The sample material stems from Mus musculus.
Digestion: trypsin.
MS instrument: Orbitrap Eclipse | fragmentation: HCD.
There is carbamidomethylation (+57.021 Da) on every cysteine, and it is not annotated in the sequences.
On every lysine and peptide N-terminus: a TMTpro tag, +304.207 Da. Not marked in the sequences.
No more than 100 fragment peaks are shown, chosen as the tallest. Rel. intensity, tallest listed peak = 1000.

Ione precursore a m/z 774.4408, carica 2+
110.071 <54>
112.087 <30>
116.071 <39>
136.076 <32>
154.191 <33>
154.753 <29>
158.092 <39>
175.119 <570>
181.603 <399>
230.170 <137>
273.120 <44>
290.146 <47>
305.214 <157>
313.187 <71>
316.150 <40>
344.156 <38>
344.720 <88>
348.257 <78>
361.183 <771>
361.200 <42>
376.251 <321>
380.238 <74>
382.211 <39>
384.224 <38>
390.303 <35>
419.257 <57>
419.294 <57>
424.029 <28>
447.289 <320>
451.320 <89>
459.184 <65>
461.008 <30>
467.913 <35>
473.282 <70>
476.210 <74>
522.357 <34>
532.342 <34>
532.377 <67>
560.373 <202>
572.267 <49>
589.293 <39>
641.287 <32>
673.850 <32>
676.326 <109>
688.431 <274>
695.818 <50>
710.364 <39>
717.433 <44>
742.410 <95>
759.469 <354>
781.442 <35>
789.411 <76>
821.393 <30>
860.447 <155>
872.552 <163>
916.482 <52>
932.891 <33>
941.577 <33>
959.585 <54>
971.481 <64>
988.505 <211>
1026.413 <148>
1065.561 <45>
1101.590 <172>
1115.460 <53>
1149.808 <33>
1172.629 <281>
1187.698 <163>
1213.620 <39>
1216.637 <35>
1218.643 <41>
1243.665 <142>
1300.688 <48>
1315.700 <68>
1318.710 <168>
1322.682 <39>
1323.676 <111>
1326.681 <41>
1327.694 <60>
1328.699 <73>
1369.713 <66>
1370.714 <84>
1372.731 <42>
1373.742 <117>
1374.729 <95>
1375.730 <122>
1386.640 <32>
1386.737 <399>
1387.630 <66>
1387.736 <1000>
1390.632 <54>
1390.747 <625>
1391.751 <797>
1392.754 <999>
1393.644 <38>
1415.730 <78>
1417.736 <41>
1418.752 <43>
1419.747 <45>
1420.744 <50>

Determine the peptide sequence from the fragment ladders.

The neutral mass is 1546.867 Da for the 2+ precursor at m/z 774.4408.

y fragments, read from the C-terminus, starting with one water and one proton (19.018):
y1 175.119: +156.101 = R
y2 290.146: +115.027 = D
y3 361.183: +71.037 = A
y4 476.210: +115.027 = D
y5 589.293: +113.083 = L/I
y6 676.326: +87.033 = S
y7 789.411: +113.085 = L/I
y8 860.447: +71.036 = A
y9 988.505: +128.058 = Q
y10 1101.590: +113.085 = L/I
y11 1172.629: +71.039 = A
Beyond the last y ion, up to the whole peptide (MH+): 375.25 = A with the terminal +304.21

b ions read from the N-terminal end; the starting point is a proton (1.007):
b1 376.251: +375.244 = A with the terminal +304.21
b2 447.289: +71.038 = A
b3 560.373: +113.084 = L/I
b4 688.431: +128.058 = Q
b5 759.469: +71.038 = A
b6 872.552: +113.083 = L/I
b7 959.585: +87.033 = S
b9 1187.698: +228.113 = maybe D + L/I, or E + V, or M + P; order not shown
From the last b ion up to MH+ less water: 342.17 = maybe R + W; order not shown

AAIQAISLDADR matches; calculated mass 1546.864 Da. Caveat: nothing in these steps tells L from I.

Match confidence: very high
Interpreted peaks:
112.087: R-NH3 immonium
158.092: y1-NH3
175.119: y1
273.120: y2-NH3
290.146: y2
305.214: whole tag
313.187: internal AIQ
316.150: internal SLD
344.156: y3-NH3
348.257: a1
361.183: y3
376.251: b1
384.224: internal AIQA
419.294: a2
447.289: b2
459.184: y4-NH3
476.210: y4
532.377: a3
560.373: b3
572.267: y5-NH3
589.293: y5
676.326: y6
688.431: b4
759.469: b5
789.411: y7
860.447: y8
872.552: b6
941.577: b7-H2O
959.585: b7
971.481: y9-NH3
988.505: y9
1101.590: y10
1172.629: y11
1187.698: b9